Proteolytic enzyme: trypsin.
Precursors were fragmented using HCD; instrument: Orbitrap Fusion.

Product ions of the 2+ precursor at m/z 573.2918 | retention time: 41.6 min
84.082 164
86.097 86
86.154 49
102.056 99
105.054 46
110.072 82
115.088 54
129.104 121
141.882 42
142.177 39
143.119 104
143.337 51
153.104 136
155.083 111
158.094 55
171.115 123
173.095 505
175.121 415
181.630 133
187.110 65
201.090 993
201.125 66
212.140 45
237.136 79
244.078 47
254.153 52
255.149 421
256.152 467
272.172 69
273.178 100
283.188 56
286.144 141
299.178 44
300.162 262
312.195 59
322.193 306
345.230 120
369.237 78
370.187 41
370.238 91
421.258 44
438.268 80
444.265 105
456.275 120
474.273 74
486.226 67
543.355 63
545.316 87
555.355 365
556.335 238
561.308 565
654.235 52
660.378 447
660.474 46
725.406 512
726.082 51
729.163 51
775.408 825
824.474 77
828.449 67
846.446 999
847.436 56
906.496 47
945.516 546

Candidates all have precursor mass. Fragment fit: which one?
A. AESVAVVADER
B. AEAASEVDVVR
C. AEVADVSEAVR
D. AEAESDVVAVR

C, sequence AEVADVSEAVR. Matched b and y ions per candidate: 3 for A, 3 for B, 10 for C and 5 for D.

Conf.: 0.99
Labelled peaks:
ion	m/z
immonium E	102.06
internal VA-CO	143.12
y1-NH3	158.09
internal VA	171.12
a2	173.10
y1	175.12
internal VS	187.11
b2	201.09
internal VAD	286.14
b3	300.16
y3	345.23
y4	474.27
b5	486.23
y5	561.31
y6	660.38
y7	775.41
y8	846.45
y9	945.52